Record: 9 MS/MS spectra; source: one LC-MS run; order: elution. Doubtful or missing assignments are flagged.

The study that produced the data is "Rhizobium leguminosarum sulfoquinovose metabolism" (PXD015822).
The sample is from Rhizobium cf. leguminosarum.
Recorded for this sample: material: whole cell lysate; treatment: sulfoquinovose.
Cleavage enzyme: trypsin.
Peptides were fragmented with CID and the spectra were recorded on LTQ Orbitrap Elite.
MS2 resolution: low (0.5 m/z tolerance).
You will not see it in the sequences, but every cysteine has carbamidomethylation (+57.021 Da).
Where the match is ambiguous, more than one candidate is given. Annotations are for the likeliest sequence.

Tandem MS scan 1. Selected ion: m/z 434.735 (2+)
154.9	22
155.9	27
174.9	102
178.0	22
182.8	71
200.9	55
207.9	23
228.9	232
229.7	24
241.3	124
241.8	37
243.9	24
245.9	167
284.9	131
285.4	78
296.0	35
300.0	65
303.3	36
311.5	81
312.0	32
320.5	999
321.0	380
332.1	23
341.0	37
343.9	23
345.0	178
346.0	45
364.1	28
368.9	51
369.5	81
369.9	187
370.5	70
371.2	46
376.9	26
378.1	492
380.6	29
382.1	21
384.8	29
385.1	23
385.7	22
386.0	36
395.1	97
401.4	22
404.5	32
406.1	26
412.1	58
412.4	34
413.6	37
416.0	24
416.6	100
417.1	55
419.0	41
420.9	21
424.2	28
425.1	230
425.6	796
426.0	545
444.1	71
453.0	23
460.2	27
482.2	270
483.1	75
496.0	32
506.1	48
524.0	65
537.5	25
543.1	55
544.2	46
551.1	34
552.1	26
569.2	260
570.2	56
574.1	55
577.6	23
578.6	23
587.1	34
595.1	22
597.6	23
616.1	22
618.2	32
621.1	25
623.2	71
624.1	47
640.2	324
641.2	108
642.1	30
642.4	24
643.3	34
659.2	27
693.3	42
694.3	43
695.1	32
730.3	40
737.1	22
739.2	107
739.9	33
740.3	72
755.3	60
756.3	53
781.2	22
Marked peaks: y1 at 174.9 | b2 at 228.9 | y4²⁺ at 241.3 | y2 at 245.9 | y5²⁺ at 284.9 | b3 at 300.0 | y6²⁺ at 320.5 | y3 at 345.0 | y7²⁺ at 378.1 | parent-H2O²⁺ at 425.6 | y4 at 482.2 | y4+i at 483.1 | b5-H2O at 506.1 | y5 at 569.2 | y5+i at 570.2 | y6 at 640.2 | y6+i at 641.2 | b7 at 694.3 | y7 at 755.3
Interpretation: LDASHVAR - 99%
Molecular formula: C36H61N13O12; Explained intensity: 51%; Backbone bonds with an ion: 7 of 7; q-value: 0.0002

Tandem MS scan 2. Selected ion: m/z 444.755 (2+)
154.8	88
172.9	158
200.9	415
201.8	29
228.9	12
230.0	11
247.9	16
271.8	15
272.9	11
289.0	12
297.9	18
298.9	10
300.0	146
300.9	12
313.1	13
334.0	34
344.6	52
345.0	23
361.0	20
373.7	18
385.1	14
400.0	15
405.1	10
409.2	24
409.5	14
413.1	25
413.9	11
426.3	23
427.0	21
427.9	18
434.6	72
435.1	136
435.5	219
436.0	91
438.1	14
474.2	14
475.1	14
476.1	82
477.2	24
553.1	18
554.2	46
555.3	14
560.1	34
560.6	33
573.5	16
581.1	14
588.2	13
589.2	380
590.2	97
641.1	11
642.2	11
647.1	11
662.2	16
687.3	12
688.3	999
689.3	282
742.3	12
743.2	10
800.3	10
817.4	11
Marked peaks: a2 at 172.9 | b2 at 200.9 | b3 at 300.0 | y6²⁺ at 344.6 | y3 at 361.0 | y7²⁺ at 409.2 | b4 at 413.1 | parent-H2O²⁺ at 435.5 | y4 at 476.1 | y4+i at 477.2 | y5 at 589.2 | y5+i at 590.2 | y6 at 688.3 | y6+i at 689.3
Interpretation: AEVIDLTK - 99%
Molecular formula: C39H69N9O14; Explained intensity: 73%; Backbone bonds with an ion: 5 of 7; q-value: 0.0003

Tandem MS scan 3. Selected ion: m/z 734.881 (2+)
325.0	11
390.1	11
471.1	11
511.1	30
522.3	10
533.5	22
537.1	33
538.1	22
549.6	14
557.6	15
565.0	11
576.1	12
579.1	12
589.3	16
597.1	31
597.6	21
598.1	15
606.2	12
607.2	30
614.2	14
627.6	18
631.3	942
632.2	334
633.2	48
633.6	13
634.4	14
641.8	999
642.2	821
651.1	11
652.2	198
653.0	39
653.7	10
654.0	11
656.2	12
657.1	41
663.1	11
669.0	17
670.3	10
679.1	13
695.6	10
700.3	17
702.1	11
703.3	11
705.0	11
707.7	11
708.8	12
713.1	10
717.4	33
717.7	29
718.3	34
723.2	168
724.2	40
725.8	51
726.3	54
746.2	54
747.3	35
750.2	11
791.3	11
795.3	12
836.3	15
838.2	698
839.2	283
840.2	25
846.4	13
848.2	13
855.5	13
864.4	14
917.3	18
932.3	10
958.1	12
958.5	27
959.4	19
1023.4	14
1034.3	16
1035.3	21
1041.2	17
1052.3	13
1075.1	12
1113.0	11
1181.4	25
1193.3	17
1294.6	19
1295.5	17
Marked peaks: b5 at 511.1 | y5 at 631.3 | y5+i at 632.2 | y11²⁺ at 641.8 | b7 at 723.2 | b7+i at 724.2 | parent-H2O²⁺ at 725.8 | y6 at 746.2 | b8 at 838.2 | b8+i at 839.2 | y8 at 958.5 | y8+i at 959.4 | b11 at 1181.4
Interpretation: ADAPRPDDPVFLR - 99%
Molecular formula: C65H101N19O20; Explained intensity: 62%; Backbone bonds with an ion: 5 of 12; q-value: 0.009

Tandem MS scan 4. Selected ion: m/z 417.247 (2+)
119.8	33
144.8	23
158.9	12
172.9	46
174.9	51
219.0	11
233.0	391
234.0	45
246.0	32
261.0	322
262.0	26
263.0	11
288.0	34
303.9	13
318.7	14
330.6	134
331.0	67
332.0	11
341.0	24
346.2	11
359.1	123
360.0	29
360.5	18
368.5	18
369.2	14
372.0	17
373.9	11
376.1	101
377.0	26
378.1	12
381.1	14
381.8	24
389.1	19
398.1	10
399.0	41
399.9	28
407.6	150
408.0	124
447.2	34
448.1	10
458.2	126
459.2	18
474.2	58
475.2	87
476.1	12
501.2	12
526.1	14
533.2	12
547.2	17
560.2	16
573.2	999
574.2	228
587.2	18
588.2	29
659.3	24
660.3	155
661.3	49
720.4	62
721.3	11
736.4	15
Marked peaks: F immonium at 119.8 | y1 at 174.9 | a2 at 233.0 | y2 at 246.0 | b2 at 261.0 | y3 at 359.1 | y3+i at 360.0 | b3 at 376.1 | b3+i at 377.0 | parent-H2O²⁺ at 408.0 | a4 at 447.2 | y4 at 458.2 | y4+i at 459.2 | b4 at 475.2 | b4+i at 476.1 | y5 at 573.2 | y5+i at 574.2 | b5 at 588.2 | b6 at 659.3 | y6 at 720.4 | y6+i at 721.3
Interpretation: LFDVIAR - 99%
Molecular formula: C39H64N10O10; Explained intensity: 70%; Backbone bonds with an ion: 6 of 6; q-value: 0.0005

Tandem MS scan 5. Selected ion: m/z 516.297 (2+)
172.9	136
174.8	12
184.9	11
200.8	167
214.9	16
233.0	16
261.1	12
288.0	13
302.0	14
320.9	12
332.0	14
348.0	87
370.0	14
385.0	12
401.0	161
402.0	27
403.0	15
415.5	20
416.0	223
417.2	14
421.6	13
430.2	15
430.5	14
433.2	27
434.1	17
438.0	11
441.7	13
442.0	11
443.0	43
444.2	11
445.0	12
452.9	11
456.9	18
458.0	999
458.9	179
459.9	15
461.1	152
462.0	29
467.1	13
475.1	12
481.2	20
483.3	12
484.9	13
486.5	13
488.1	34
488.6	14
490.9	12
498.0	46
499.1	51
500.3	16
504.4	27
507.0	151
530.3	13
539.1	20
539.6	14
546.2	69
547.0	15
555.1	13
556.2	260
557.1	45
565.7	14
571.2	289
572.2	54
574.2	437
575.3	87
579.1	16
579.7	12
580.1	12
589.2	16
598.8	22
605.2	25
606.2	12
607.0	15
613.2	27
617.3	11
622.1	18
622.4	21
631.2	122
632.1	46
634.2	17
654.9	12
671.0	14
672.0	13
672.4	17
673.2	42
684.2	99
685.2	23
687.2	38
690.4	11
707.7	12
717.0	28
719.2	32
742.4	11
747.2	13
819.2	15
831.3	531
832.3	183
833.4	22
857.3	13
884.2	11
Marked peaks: a2 at 172.9 | b2 at 200.8 | b3 at 348.0 | y3 at 401.0 | y3+i at 402.0 | y7²⁺ at 416.0 | a4 at 433.2 | b4-H2O at 443.0 | b4-H2O+i at 444.2 | y4 at 458.0 | y4+i at 458.9 | b4 at 461.1 | b4+i at 462.0 | parent-H2O²⁺ at 507.0 | a5 at 546.2 | b5-H2O at 556.2 | b5-H2O+i at 557.1 | y5 at 571.2 | y5+i at 572.2 | b5 at 574.2 | b5+i at 575.3 | b6-H2O at 613.2 | b6 at 631.2 | b6+i at 632.1 | y6 at 684.2 | y6+i at 685.2 | y7 at 831.3 | y7+i at 832.3
Interpretation: TVFLLGPER - 99%
Molecular formula: C48H78N12O13; Explained intensity: 79%; Backbone bonds with an ion: 5 of 8; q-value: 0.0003

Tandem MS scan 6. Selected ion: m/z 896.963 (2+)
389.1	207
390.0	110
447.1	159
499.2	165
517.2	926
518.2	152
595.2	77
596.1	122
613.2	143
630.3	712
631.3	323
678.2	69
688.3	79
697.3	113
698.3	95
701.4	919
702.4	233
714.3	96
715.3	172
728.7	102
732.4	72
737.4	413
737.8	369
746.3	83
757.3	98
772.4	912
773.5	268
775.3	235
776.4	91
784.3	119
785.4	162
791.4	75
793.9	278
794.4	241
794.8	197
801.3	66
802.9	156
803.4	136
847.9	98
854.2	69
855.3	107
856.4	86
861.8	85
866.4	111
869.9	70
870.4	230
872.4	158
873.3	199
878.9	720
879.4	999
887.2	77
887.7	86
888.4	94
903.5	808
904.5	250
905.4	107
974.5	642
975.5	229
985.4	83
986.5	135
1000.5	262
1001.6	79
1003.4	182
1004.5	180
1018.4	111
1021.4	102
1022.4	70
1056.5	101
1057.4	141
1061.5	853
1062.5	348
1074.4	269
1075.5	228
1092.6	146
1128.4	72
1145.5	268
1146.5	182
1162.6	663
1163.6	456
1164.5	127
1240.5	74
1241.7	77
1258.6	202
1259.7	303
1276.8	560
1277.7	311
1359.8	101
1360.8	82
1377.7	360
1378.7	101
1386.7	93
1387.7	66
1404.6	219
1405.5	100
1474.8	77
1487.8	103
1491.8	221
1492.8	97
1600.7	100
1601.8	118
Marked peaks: y3 at 389.1 | b5-H2O at 499.2 | b5 or y4 at 517.2 | b6-H2O at 613.2 | y5 at 630.3 | y6 at 701.4 | y6+i at 702.4 | b7-H2O at 714.3 | b7-NH3 at 715.3 | b7 at 732.4 | y14²⁺ at 746.3 | y7 at 772.4 | y7+i at 773.5 | a8 at 791.4 | b8-H2O at 801.3 | y15²⁺ at 802.9 | b9-H2O at 872.4 | b9-NH3 at 873.3 | y8 at 903.5 | y8+i at 904.5 | y9 at 974.5 | y9+i at 975.5 | b10-H2O at 1003.4 | b10 at 1021.4 | b10+i at 1022.4 | y10 at 1061.5 | y10+i at 1062.5 | b11-H2O at 1074.4 | b11 at 1092.6 | b12-H2O or y11-NH3 at 1145.5 | y11 at 1162.6 | y12-H2O or b13-H2O at 1258.6 | y12 at 1276.8 | y12+i at 1277.7 | y13 at 1377.7 | y13+i at 1378.7 | b14 at 1404.6 | b14+i at 1405.5 | y14-NH3 at 1474.8 | y14 at 1491.8 | y14+i at 1492.8 | b16-H2O at 1600.7 | b16-NH3 at 1601.8
Interpretation: TSINTNTSAMAALQTLR - 99%
Molecular formula: C73H129N23O27S; Explained intensity: 57%; Backbone bonds with an ion: 12 of 16; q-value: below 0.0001

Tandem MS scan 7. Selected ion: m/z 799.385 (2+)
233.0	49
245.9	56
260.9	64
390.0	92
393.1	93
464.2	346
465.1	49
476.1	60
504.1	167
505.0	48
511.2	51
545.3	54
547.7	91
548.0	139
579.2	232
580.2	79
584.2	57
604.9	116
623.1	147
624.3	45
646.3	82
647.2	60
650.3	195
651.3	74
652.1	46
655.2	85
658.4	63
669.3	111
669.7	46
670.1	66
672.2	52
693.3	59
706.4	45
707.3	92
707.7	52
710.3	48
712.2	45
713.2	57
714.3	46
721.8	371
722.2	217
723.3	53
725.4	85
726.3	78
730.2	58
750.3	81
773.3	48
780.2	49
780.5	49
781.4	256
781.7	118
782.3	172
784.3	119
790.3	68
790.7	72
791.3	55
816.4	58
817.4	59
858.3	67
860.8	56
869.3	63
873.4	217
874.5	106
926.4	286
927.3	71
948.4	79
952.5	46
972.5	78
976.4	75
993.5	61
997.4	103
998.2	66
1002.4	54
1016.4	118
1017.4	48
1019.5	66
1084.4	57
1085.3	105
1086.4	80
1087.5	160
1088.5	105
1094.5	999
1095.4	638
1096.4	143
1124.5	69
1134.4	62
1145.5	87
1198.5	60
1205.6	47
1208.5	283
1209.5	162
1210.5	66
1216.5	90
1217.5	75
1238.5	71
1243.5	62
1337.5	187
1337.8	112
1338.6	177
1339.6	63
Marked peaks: b3 at 390.0 | y3 at 393.1 | y4 at 464.2 | y4+i at 465.1 | b4 at 504.1 | b4+i at 505.0 | y10²⁺ at 547.7 | y5 at 579.2 | y5+i at 580.2 | b5-NH3 at 584.2 | y11²⁺ at 604.9 | y6 at 650.3 | y6+i at 651.3 | b6-NH3 at 655.2 | y12²⁺ at 669.3 | b6 at 672.2 | b7-NH3 at 784.3 | parent-H2O²⁺ at 790.3 | y8 at 926.4 | y8+i at 927.3 | b8 at 948.4 | y9 at 997.4 | b9-NH3 at 1002.4 | b9 at 1019.5 | y10 at 1094.5 | y10+i at 1095.4 | b10 at 1134.4 | b11 at 1205.6 | y11 at 1208.5 | y11+i at 1209.5 | y12 at 1337.5
Interpretation: FLENPAEFADAFAR - 99%
Molecular formula: C74H104N18O22; Explained intensity: 46%; Backbone bonds with an ion: 9 of 13; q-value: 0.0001

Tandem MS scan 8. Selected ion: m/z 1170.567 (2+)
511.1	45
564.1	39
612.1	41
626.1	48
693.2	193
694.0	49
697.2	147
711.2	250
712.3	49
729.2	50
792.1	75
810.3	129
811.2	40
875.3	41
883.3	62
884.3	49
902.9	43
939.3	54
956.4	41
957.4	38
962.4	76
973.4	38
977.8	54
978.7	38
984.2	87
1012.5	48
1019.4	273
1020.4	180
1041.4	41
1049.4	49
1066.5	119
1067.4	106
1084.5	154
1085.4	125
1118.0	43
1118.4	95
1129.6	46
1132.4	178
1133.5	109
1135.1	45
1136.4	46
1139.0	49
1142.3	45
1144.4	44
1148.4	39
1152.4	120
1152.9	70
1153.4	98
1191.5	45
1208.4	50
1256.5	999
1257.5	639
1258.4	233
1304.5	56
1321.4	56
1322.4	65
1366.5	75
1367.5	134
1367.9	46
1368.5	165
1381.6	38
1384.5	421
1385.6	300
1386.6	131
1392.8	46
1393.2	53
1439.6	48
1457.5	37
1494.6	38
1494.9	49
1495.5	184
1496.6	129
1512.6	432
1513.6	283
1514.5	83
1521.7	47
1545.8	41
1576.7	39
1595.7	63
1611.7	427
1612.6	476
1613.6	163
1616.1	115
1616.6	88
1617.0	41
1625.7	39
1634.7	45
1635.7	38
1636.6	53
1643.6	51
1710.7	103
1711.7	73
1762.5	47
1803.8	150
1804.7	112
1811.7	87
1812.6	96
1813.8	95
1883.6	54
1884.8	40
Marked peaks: b6-H2O at 511.1 | y5 at 626.1 | y6 at 697.2 | b8-H2O at 711.2 | b9-H2O at 810.3 | b9-H2O+i at 811.2 | y7 at 883.3 | b10-NH3 at 939.3 | b10 at 956.4 | y8 at 1012.5 | b11-H2O at 1066.5 | b11 at 1084.5 | b11+i at 1085.4 | y10 at 1256.5 | y10+i at 1257.5 | y11-H2O at 1366.5 | y11-NH3 at 1367.5 | y11 at 1384.5 | y11+i at 1385.6 | b14-H2O at 1439.6 | y12-H2O at 1494.6 | y12-NH3 at 1495.5 | y12-NH3+i at 1496.6 | y12 at 1512.6 | y12+i at 1513.6 | y13 at 1611.7 | y13+i at 1612.6 | b15-H2O at 1625.7 | b15 at 1643.6 | y14 at 1710.7 | y14+i at 1711.7 | y15 at 1811.7 | y15+i at 1812.6
Interpretation: EGTVAATVVQQPFEWAYQGMK - 99%
Molecular formula: C106H158N26O32S; Explained intensity: 56%; Backbone bonds with an ion: 10 of 20; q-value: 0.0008

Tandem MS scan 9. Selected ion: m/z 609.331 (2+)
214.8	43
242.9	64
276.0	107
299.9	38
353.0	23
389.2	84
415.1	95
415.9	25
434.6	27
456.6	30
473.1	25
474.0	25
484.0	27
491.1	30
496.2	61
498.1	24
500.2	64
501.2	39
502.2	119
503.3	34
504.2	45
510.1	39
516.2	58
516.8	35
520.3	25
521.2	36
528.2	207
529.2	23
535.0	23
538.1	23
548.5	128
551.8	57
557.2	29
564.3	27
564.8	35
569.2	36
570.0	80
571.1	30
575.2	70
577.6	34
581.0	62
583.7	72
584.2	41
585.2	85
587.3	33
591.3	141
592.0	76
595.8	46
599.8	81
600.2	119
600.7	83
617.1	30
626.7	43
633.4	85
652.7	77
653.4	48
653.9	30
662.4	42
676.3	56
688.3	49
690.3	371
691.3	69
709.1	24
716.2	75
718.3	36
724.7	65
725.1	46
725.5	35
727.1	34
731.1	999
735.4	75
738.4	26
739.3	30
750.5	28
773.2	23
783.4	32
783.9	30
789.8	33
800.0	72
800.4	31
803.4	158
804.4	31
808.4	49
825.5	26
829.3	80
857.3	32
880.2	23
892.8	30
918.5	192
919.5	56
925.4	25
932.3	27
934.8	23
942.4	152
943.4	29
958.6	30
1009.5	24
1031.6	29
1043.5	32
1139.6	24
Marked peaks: y2 at 276.0 | y3 at 389.2 | b4 at 415.1 | b4+i at 415.9 | y4 at 502.2 | y4+i at 503.3 | b5 at 528.2 | b5+i at 529.2 | b6 at 585.2 | parent-H2O²⁺ at 600.2 | y5 at 633.4 | y6 at 690.3 | y6+i at 691.3 | b7 at 716.2 | y7 at 803.4 | y7+i at 804.4 | b8 at 829.3 | y8 at 918.5 | y8+i at 919.5 | b9 at 942.4 | b9+i at 943.4 | y9 at 1031.6 | b10 at 1043.5
Interpretation: DAIDLGMLLTR - 50%; else DALDLGMLLTR - 50%
Leucine and isoleucine cannot be told apart here.